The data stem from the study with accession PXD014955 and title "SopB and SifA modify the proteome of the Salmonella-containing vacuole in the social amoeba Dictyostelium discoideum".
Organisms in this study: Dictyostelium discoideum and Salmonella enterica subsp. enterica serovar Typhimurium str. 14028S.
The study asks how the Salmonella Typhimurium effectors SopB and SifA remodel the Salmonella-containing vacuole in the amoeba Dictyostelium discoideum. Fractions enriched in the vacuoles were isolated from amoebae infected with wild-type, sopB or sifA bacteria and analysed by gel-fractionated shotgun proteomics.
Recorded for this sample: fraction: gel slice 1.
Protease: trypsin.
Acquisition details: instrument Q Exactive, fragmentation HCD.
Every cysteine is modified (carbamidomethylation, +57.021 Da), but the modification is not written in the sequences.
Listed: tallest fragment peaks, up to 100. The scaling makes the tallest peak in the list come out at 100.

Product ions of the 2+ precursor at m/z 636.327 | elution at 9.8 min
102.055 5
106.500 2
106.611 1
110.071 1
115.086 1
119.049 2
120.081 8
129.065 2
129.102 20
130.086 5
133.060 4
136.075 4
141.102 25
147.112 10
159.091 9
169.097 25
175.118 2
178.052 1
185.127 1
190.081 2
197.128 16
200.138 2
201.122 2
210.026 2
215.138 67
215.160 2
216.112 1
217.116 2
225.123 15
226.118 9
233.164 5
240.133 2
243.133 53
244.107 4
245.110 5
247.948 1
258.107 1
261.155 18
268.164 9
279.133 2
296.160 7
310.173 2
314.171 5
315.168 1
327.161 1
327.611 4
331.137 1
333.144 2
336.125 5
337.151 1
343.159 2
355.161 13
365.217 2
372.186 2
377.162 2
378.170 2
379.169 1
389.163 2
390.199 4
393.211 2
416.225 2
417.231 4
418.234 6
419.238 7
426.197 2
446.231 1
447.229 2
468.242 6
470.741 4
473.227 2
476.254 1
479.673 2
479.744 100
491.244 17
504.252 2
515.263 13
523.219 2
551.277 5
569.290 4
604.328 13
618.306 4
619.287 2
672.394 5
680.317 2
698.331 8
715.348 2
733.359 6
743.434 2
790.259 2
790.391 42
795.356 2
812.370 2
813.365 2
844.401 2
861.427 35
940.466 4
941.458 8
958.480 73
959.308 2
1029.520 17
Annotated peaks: 102.055 -> a1, 129.065 -> internal AG, 129.102 -> y1-H2O, 130.086 -> y1-NH3, 141.102 -> internal AP-CO, 147.112 -> y1, 169.097 -> internal AP, 185.127 -> internal LA, 215.138 -> a2, 225.123 -> b2-H2O, 226.118 -> internal PAG, 240.133 -> internal APA, 243.133 -> b2, 258.107 -> internal AGE, 261.155 -> y2, 296.160 -> b3-H2O, 314.171 -> b3, 355.161 -> internal PAGE, 372.186 -> y3-H2O, 390.199 -> y3, 393.211 -> b4-H2O, 468.242 -> internal PAGEL, 470.741 -> y9-H2O 2+, 479.744 -> y9 2+, 491.244 -> y4, 515.263 -> y10 2+, 569.290 -> internal PAGELT, 604.328 -> y5, 790.391 -> y7, 844.401 -> y8-NH3, 861.427 -> y8, 940.466 -> y9-H2O, 941.458 -> y9-NH3, 958.480 -> y9, 1029.520 -> y10
Sequences that fit: {"ELAPAGELTENK": "firm, 99%"}
Matched intensity: 76%
Backbone bonds with an ion: 9 of 11
Protein match: Vacuolar protein sorting-associated protein 26 (vps26, Q55CA0)
Location: 94-105
Organism: Dictyostelium discoideum